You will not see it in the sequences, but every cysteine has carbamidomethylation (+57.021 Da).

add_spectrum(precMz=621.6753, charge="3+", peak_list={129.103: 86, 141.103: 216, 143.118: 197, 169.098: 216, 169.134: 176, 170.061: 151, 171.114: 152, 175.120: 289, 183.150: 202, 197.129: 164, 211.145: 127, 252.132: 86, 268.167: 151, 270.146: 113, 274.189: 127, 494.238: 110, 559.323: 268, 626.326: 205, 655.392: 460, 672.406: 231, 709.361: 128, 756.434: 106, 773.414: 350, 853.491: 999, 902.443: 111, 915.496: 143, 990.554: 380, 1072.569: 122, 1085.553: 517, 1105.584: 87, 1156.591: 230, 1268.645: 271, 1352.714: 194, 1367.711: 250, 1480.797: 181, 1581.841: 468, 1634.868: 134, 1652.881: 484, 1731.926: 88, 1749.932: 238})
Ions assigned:
| m/z | ion |
|---|---|
| 175.120 | y1 |
| 274.189 | y2 |
| 655.392 | y6 |
| 756.434 | y7 |
| 853.491 | y8 |
| 990.554 | y9 |
| 1105.584 | y10 |
| 1268.645 | y11 |
| 1367.711 | y12 |
| 1480.797 | y13 |
| 1581.841 | y14 |
| 1652.881 | y15 |
| 1749.932 | y16 |
| 211.145 | b2 |
| 1634.868 | y15-H2O |
| 1731.926 | y16-H2O |
| 183.150 | a2 |
| 141.103 | internal PA-CO |
| 143.118 | internal AV-CO |
| 169.098 | internal PA |
| 171.114 | internal AV |
| 270.146 | internal PAT |
Peptide matches:
1) LPATLVYDHPTPNAVVR [99%]
Formula: C85H135N23O24 | Precursor mass error: -0.5 ppm | Precursor neutral mass: 1862.004 Da | Residues whose order the peaks leave open: P12-V15

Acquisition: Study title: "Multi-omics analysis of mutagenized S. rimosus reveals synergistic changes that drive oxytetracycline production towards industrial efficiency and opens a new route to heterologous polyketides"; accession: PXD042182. The sample was prepared from Streptomyces rimosus subsp. rimosus. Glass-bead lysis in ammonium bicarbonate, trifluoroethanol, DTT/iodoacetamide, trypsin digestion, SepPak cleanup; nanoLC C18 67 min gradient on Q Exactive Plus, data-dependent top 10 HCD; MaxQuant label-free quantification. Conditions of this sample: material: cells. Digestion was done with trypsin. Fragment peaks have been charge-reduced to 1+ wherever their charge could be determined.